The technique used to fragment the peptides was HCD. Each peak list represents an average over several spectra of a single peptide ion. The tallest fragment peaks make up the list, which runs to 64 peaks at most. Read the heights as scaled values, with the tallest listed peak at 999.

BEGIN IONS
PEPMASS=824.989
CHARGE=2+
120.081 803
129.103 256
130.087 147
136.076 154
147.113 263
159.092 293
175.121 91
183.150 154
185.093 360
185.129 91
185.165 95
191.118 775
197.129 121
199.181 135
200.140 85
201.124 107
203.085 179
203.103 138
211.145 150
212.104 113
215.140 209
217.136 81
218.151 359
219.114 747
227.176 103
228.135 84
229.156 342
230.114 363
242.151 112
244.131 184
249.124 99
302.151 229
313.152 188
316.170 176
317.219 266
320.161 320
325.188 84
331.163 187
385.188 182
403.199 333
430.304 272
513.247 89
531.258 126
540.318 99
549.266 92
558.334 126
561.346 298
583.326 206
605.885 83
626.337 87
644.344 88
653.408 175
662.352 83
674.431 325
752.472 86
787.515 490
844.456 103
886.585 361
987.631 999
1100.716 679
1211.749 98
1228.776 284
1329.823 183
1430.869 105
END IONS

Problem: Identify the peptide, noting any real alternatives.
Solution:
1) AFTTQLTVLLMLVAK, very high, 99%

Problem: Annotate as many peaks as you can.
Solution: 147.113 -> y1; 218.151 -> y2; 317.219 -> y3; 430.304 -> y4; 561.346 -> y5; 674.431 -> y6; 787.515 -> y7; 886.585 -> y8; 987.631 -> y9; 1100.716 -> y10; 1228.776 -> y11; 1329.823 -> y12; 1430.869 -> y13; 219.114 -> b2; 320.161 -> b3; 549.266 -> b5; 662.352 -> b6; 129.103 -> y1-H2O; 130.087 -> y1-NH3; 200.140 -> y2-H2O; 201.124 -> y2-NH3; 1211.749 -> y11-NH3; 605.885 -> y11-H2O²⁺; 302.151 -> b3-H2O; 403.199 -> b4-H2O; 531.258 -> b5-H2O; 644.344 -> b6-H2O; 844.456 -> b8-H2O; 191.118 -> a2; 185.093 -> internal TT-H2O; 197.129 -> internal LT-H2O; 199.181 -> internal LL-CO; 203.103 -> internal TT; 212.104 -> internal TQ-H2O; 215.140 -> internal LT; 227.176 -> internal LL; 230.114 -> internal TQ; 242.151 -> internal QL; 249.124 -> internal FT; 313.152 -> internal TTQ-H2O; 331.163 -> internal TTQ; 120.081 -> imm(F)

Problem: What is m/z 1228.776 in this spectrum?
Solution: The signal at m/z 1228.776 corresponds to y11, namely the last 11 residues (QLTVLLMLVAK), charge 1+.

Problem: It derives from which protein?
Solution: Glutamine--fructose-6-phosphate aminotransferase [isomerizing] (glmS, P17169), residues 405 to 419.